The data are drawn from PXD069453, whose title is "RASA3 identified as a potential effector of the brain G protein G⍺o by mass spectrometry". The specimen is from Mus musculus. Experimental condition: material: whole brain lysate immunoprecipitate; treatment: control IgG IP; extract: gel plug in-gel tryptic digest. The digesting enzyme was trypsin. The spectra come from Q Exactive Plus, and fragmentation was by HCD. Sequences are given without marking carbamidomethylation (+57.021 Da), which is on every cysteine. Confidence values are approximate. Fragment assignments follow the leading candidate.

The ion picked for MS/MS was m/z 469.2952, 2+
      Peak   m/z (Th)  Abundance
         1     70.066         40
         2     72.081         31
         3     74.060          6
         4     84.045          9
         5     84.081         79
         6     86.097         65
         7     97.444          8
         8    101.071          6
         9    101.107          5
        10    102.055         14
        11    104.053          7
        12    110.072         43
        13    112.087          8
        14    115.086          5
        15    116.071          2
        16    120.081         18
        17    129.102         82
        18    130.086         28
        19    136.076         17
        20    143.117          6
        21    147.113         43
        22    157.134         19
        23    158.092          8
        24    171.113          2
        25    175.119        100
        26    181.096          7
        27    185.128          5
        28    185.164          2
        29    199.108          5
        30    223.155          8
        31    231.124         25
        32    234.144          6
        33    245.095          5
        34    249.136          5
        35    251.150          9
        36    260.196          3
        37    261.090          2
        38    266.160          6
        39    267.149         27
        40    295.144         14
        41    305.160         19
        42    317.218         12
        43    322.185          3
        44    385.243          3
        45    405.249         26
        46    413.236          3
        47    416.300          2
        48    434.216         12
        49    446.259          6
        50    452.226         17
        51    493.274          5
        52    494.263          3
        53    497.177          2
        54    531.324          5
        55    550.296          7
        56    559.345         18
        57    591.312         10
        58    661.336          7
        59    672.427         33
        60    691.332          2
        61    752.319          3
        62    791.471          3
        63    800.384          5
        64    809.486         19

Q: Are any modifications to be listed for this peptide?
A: No.

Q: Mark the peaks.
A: [(147.113, "y1"), (260.196, "y2"), (317.218, "y3"), (446.259, "y4"), (559.345, "y5"), (672.427, "y6"), (809.486, "y7"), (405.249, "y7 2+"), (266.160, "b2"), (791.471, "b7"), (129.102, "y1-H2O"), (130.086, "y1-NH3"), (249.136, "b2-NH3"), (101.107, "a1"), (413.236, "int IIEG"), (493.274, "int HIIE"), (84.045, "imm. E-H2O"), (84.081, "imm. K-NH3"), (86.097, "imm. L/I"), (102.055, "imm. E"), (110.072, "imm. H")]

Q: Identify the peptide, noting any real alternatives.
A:
#1 KHIIEGLK - confident, 99%

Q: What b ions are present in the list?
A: b2 and b7.

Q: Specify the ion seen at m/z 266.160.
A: You are looking at b2 at m/z 266.160, which corresponds to the first 2 residues (KH), charge 1+.

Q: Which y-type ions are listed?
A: y1, y2, y3, y4, y5, y6 and y7.